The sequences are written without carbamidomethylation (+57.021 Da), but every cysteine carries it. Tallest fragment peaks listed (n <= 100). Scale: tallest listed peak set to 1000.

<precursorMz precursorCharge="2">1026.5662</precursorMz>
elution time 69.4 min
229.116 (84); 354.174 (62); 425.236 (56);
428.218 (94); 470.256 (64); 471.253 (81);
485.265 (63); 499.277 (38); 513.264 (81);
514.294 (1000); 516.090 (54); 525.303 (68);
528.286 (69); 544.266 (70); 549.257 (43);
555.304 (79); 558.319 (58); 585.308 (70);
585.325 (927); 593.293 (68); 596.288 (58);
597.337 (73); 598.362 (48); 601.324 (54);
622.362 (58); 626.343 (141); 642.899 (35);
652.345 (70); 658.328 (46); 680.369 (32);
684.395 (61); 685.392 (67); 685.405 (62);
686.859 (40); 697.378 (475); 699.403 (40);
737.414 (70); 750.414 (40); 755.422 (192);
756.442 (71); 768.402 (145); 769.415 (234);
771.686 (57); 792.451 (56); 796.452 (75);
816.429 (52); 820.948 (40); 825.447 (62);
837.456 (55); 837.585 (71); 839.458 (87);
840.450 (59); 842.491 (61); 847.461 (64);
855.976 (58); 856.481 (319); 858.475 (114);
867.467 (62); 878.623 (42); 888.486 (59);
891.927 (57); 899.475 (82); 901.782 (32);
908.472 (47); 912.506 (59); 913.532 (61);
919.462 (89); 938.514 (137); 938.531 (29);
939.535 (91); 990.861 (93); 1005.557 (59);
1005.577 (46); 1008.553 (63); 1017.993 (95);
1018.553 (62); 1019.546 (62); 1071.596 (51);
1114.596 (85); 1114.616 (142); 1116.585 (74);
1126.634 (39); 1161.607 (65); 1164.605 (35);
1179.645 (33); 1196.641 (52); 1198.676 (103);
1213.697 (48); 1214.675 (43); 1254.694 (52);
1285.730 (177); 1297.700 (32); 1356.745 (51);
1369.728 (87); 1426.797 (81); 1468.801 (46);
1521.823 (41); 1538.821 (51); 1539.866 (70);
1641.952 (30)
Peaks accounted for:
b_2: 229.116
b_5: 470.256
y_4: 514.294
y_5: 585.325
b_7: 626.343
y_6: 684.395
b_8: 697.378
y_7-H2O: 737.414
b_9-H2O: 750.414
y_7: 755.422
b_10: 839.458
y_18-NH3^2: 847.461
y_18^2: 855.976
y_8: 856.481
y_19^2: 912.506
b_11: 938.531
b_20^2: 939.535
y_10: 1114.616
b_13-NH3: 1179.645
b_13: 1196.641
y_11: 1213.697
b_14: 1297.700
y_14: 1426.797
b_17-NH3: 1521.823
b_17: 1538.821
Peptide call: DLLAGGVAAAVSK[+43.0058]TAVAPIER
Conf.: tentative
Lower-ranked matches: nothing close

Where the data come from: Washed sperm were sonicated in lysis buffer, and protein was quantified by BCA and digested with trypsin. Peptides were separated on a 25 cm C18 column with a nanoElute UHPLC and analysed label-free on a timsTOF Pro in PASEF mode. Sample details: organism: Macaca fascicularis; material: sperm. The protein sample was treated with trypsin for digestion. For these measurements the instrument was timsTOF Pro.